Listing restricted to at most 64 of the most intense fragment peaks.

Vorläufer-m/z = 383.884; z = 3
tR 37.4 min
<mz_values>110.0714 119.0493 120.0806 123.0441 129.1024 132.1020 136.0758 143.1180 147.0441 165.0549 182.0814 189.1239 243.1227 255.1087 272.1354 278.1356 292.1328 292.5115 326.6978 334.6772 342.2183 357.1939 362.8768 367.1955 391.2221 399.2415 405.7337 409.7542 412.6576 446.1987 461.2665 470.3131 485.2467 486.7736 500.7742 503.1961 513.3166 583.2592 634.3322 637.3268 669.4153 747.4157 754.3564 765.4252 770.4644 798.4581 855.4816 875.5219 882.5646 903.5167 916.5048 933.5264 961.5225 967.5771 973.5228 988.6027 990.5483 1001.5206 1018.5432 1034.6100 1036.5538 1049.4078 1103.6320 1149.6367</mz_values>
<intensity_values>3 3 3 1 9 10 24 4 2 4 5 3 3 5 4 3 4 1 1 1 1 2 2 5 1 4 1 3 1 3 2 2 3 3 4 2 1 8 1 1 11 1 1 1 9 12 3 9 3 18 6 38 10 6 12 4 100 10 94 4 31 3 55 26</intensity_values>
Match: DRIKREYGL (high, 99%)
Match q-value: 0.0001 | Order not shown by the fragments: none
Fragment ions: 132.1020 y1, 136.0758 imm(Y), 189.1239 y2, 255.1087 b2-NH3, 272.1354 b2, 326.6978 b5-NH3++, 391.2221 b6-NH3++, 500.7742 b8-H2O++, 513.3166 b4, 637.3268 y5, 669.4153 b5, 747.4157 y6-H2O, 765.4252 y6, 770.4644 a6, 798.4581 b6, 933.5264 a7, 961.5225 b7, 990.5483 a8, 1001.5206 b8-NH3, 1018.5432 b8, 1034.6100 y8, 1149.6367 parent

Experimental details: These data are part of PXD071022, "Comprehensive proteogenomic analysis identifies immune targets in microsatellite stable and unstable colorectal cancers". The sample was taken from Homo sapiens. Sample details: material: primary tumor tissue (colon); clinical group: colorectal adenocarcinoma; extract: HLA class I peptides (W6/32 immunoprecipitation). The peptides went into the measurement without being digested by a protease. Acquisition instrument: Orbitrap Ascend.